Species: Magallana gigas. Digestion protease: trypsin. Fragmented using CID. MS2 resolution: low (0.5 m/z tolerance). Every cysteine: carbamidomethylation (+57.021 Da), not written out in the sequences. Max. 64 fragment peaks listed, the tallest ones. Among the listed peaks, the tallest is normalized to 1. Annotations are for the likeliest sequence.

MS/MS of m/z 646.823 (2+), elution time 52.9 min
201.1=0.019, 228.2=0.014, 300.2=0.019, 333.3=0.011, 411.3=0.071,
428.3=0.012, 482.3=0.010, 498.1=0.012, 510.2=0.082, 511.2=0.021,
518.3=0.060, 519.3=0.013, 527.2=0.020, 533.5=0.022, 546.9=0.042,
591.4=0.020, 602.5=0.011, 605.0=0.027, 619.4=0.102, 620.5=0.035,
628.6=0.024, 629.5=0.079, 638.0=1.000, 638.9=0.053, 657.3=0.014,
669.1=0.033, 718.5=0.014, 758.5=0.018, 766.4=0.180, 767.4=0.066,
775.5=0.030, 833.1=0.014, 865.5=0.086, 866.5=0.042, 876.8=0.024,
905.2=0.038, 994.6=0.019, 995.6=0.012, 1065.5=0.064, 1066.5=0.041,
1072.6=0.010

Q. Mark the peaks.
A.
y5: 518.3
y6 +T: 619.4
y7 +F: 766.4
y8 +V: 865.5
y10 +AE: 1065.5
y10(2+): 533.5
b2 +QV: 228.2
b4 +AE: 428.3
b7 +VFT: 775.5
b4-NH3: 411.3
b5-NH3: 510.2
precursor-H2O(2+): 638.0
b5-NH3 M+1: 511.2
y5 M+1: 519.3
y6 M+1: 620.5
y7 M+1: 767.4
y8 M+1: 866.5
y10 M+1: 1066.5

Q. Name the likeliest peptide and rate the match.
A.
1. QVAEVFTGQEGK: 0.90

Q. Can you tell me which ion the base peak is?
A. Assignment for m/z 638.0: precursor-H2O(2+), i.e. the whole peptide after loss of water.

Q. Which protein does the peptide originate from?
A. ATP synthase subunit beta (A0A8W8M9U1), residues 467 to 478; it is shared, with other genes numbering 2.

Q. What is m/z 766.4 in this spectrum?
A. Peak at m/z 766.4, assigned y7: the last 7 residues (FTGQEGK), charge 1+.